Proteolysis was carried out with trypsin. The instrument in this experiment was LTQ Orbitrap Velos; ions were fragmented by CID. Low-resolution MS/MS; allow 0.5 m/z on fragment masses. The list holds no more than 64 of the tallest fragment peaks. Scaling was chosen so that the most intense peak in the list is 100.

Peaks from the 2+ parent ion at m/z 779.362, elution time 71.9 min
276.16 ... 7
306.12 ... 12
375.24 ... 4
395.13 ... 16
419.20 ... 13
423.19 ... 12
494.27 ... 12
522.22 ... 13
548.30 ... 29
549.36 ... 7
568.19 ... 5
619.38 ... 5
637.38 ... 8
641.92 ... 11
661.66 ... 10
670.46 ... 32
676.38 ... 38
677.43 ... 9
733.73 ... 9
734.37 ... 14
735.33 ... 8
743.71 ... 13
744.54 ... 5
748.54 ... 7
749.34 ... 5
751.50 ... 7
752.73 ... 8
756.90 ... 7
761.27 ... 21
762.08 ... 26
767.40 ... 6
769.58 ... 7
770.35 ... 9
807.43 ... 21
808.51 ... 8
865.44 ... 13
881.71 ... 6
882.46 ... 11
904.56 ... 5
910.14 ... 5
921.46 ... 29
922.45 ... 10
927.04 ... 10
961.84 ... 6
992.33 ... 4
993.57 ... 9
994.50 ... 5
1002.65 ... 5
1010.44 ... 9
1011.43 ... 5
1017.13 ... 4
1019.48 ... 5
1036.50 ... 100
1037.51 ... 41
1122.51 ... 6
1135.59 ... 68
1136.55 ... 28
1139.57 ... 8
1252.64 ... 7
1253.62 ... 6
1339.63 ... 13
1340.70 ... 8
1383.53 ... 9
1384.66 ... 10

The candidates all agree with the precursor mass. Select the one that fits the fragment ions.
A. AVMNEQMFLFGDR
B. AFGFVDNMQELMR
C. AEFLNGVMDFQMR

Select B (AFGFVDNMQELMR). b and y ions matched: 3 for A, 23 for B and 5 for C.

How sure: 99%
Fragment ions: 1036.50 [y8] | 1135.59 [y9] | 1037.51 [y8 isotope] | 676.38 [y5] | 670.46 [y11²⁺] | 548.30 [y4] | 921.46 [y7] | 1136.55 [y9 isotope] | 807.43 [y6] | 734.37 [b7-NH3] | 419.20 [y3] | 522.22 [b5] | 865.44 [b8-NH3] | 1339.63 [y11] | 423.19 [b4] | 494.27 [a5] | 306.12 [y2] | 641.92 [y10²⁺] | 882.46 [b8] | 922.45 [y7 isotope] | 1384.66 [b12 isotope] | 1010.44 [b9] | 1383.53 [b12] | 677.43 [y5 isotope] | 770.35 [prec-H2O²⁺] | 808.51 [y6 isotope] | 1139.57 [b10] | 1340.70 [y11 isotope] | 735.33 [b7-NH3 isotope] | 637.38 [b6] | 276.16 [b3] | 1252.64 [b11] | 751.50 [b7] | 549.36 [y4 isotope] | 1122.51 [b10-NH3] | 1253.62 [b11 isotope] | 1011.43 [b9 isotope] | 1019.48 [y8-NH3] | 619.38 [b6-H2O] | 904.56 [y7-NH3] | 992.33 [b9-H2O]